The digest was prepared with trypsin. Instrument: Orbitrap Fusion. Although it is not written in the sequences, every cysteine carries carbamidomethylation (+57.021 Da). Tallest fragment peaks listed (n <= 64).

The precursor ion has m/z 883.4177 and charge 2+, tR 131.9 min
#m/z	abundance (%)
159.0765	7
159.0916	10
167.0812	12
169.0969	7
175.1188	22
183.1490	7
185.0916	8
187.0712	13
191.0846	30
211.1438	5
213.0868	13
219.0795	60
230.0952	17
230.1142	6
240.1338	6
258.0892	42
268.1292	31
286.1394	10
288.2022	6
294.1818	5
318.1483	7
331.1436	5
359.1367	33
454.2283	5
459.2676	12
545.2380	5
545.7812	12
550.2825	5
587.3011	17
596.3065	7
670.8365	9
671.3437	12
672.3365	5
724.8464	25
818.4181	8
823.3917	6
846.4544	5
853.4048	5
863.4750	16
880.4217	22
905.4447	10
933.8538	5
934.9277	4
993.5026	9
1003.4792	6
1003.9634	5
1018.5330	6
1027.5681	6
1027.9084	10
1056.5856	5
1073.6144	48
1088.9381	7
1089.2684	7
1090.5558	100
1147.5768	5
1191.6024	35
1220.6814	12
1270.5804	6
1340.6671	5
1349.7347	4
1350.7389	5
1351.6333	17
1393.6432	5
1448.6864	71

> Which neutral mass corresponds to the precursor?
1764.821 Da, i.e. (m/z − 1.00728) × 2.

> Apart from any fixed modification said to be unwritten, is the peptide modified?
None.

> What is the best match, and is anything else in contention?
SMVPCTPLGCLMMLR
Certainty: confident, 99%
Other contenders: none in contention

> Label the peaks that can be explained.
- 1090.5558: y(9)
- 1448.6864: y(12)
- 219.0795: b(2)
- 258.0892: PC internal
- 1191.6024: y(10)
- 359.1367: PCT internal
- 191.0846: a(2)
- 724.8464: y(12)++
- 880.4217: y(7)
- 175.1188: y(1)
- 587.3011: y(10)-H2O++
- 1351.6333: y(11)
- 230.0952: PC-CO internal
- 545.7812: y(9)++
- 993.5026: y(8)
- 596.3065: y(10)++
- 183.1490: PL-CO internal
- 318.1483: b(3)
- 823.3917: y(6)
- 288.2022: y(2)
- 211.1438: PL internal
- 550.2825: y(4)
- 331.1436: LGC internal

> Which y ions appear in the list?
y1, y2, y4, y6, y7, y8, y9, y10, y11 and y12.

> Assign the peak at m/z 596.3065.
m/z 596.3065 is labelled y(10)++, which refers to the last 10 residues (TPLGCLMMLR), charge 2+.

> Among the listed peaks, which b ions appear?
b2 and b3.